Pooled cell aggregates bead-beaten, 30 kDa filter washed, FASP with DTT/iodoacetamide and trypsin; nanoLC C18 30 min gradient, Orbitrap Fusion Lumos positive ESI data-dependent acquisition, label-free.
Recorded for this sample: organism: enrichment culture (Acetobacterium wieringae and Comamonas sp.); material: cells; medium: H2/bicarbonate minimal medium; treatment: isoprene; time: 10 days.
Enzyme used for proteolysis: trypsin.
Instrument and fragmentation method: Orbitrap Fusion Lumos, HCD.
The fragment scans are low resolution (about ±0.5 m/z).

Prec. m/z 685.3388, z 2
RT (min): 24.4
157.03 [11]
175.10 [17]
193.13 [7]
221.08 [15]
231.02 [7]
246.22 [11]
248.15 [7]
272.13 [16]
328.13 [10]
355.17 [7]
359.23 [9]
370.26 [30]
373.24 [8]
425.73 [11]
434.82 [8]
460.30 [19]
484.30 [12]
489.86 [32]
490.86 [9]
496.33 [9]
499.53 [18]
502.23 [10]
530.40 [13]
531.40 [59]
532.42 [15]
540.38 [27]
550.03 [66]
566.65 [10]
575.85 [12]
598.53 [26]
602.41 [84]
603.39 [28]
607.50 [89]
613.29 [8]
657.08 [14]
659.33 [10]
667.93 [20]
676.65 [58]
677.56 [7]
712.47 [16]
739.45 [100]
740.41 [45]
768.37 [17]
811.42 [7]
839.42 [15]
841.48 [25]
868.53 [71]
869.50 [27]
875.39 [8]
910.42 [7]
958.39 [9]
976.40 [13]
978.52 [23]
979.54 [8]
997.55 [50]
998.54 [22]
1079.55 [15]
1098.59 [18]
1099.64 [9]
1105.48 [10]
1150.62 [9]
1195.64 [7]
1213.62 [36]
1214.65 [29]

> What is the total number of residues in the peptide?
13 amino acid residues.

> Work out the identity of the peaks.
175.10,y1+
246.22,y2+
359.23,y3+
460.30,y4+
531.40,y5+
602.41,y6+
739.45,y7+
370.26,y7++
868.53,y8+
434.82,y8++
997.55,y9+
499.53,y9++
1098.59,y10+
550.03,y10++
1213.62,y11+
607.50,y11++
657.08,y12++
272.13,b3+
373.24,b4+
502.23,b5+
768.37,b7+
839.42,b8+
910.42,b9+
355.17,b4-H2O+
484.30,b5-H2O+
613.29,b6-H2O+
811.42,a8+
598.53,b12++ or y11-H2O++
676.65,prec-H2O++
532.42,y5+ 13C
603.39,y6+ 13C
740.41,y7+ 13C
869.50,y8+ 13C
998.54,y9+ 13C
1099.64,y10+ 13C
1214.65,y11+ 13C

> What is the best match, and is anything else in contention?
1. GVDTEEHAATIAR - firm, 99%

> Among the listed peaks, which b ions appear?
b3, b4, b5, b7, b8 and b9.

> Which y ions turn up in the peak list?
y1, y2, y3, y4, y5, y6, y7, y8, y9, y10, y11 and y12.

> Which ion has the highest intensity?
m/z: 739.45 | Ion: y7+ | Description: the last 7 residues (HAATIAR), charge 1+